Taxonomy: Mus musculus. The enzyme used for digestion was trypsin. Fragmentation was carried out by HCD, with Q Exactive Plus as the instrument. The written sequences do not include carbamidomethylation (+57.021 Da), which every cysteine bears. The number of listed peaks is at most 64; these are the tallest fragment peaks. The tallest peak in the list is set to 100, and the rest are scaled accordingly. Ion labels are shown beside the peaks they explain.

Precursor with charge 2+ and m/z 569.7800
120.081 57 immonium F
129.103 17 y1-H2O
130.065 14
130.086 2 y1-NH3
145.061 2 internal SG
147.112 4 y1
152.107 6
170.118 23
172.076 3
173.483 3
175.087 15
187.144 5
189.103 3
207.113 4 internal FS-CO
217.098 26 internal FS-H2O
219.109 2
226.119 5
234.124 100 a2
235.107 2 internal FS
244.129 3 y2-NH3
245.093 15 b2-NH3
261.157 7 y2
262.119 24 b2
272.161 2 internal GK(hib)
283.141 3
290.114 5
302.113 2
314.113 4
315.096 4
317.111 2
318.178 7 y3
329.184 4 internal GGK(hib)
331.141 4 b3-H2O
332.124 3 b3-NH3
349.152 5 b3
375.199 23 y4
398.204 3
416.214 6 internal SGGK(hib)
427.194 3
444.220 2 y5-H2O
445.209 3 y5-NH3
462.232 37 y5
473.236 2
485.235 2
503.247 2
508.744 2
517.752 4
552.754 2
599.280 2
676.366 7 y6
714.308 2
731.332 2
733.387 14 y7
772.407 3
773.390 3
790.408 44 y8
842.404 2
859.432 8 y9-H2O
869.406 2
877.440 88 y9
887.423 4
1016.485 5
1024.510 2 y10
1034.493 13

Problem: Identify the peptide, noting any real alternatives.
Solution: {"NFSGGK(hib)SGGNK": "probable, 90%"}

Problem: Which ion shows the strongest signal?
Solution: Assignment for m/z 234.124: a2, i.e. the first 2 residues (NF), charge 1+, minus CO.

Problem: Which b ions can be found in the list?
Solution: b2 and b3.

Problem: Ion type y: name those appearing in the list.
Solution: y1, y2, y3, y4, y5, y6, y7, y8, y9 and y10.

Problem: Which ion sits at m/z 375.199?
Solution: m/z 375.199 corresponds to y4, i.e. the last 4 residues (GGNK), charge 1+.